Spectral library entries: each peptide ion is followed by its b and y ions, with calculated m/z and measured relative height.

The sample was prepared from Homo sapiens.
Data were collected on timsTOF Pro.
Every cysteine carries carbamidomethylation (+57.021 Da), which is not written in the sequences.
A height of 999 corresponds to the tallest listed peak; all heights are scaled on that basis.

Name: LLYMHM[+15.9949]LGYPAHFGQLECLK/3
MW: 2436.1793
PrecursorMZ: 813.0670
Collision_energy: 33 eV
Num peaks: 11
420.228 518 y3
566.284 881 y9^2+
650.329 908 y11^2+
760.372 627 y13^2+
805.374 645 b6
816.914 999 y14^2+
888.423 826 b15^2+
1009.487 490 b17^2+
1089.502 627 b18^2+
1131.562 500 y9
1162.555 454 y19^2+

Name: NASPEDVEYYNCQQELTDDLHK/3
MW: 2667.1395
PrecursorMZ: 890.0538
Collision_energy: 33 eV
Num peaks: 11
273.119 775 b3
370.172 697 b4
499.215 619 b5
693.820 999 y11^2+
750.841 960 y12^2+
832.373 681 y13^2+
841.441 604 y7
842.353 232 b8
1085.473 511 y17^2+
1198.521 612 y19^2+
1242.037 310 y20^2+

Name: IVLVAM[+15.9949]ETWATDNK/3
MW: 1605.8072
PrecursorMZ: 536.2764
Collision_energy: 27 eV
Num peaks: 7
239.119 999 y4^2+
261.156 610 y2
418.201 341 y7^2+
556.240 843 y9^2+
734.347 473 y6
772.427 353 b7
873.475 407 b8

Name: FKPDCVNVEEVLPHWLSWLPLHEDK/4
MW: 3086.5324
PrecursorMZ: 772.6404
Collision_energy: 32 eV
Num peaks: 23
276.171 233 b2
324.644 720 b5^2+
369.693 517 y6^2+
431.200 644 b7^2+
480.734 629 b8^2+
528.241 847 y4
609.777 578 b10^2+
648.281 101 b5
659.311 289 b11^2+
712.372 533 y11^2+
738.378 999 y6
747.349 279 b6
829.428 137 y13^2+
851.462 431 y7
861.392 411 b7
885.970 700 y14^2+
960.461 198 b8
1000.025 619 y16^2+
1089.503 254 b9
1119.046 406 b18^2+
1124.573 304 y9
1171.102 482 y19^2+
1317.614 218 b11

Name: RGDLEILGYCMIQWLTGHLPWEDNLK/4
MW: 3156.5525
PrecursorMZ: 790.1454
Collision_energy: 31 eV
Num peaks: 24
286.145 525 b5^2+
329.157 352 b3
442.241 543 b4
571.283 341 b5
576.296 849 y9^2+
618.309 341 y5
654.807 300 b11^2+
655.330 404 y11^2+
684.367 699 b6
711.872 318 y12^2+
797.452 589 b7
804.912 519 y13^2+
854.473 421 b8
868.941 589 y14^2+
901.441 393 y7
924.960 485 b15^2+
925.483 260 y15^2+
991.004 999 y16^2+
1017.536 381 b9
1071.019 306 y17^2+
1072.524 525 b18^2+
1181.061 519 y19^2+
1237.603 364 y20^2+
1309.654 514 y11

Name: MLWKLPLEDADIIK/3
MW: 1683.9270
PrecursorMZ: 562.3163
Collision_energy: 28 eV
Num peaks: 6
507.279 268 y9^2+
559.306 999 b4
563.802 579 b9^2+
599.320 274 b10^2+
672.390 792 b5
769.443 128 b6

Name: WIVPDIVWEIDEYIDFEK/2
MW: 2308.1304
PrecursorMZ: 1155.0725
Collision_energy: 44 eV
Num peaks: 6
300.171 494 b2
399.239 999 b3
611.319 864 b5
724.403 595 b6
823.471 797 b7
1058.468 404 y8